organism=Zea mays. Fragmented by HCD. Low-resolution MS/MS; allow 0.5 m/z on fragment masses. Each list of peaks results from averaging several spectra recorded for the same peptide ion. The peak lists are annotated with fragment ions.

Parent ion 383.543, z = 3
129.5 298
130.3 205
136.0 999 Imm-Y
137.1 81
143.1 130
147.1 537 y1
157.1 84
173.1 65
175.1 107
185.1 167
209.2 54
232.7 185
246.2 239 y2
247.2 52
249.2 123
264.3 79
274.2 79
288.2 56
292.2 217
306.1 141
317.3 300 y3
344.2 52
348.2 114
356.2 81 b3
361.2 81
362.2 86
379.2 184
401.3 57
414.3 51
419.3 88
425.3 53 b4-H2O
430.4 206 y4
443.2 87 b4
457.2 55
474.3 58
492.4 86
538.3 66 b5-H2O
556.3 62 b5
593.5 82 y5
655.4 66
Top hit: M[+15.9949]AHSLYLAVK
ID confidence: 0.99
PTMs: oxidation on M1
Calculated mass: 1147.6060 Da
Intensity explained: 47%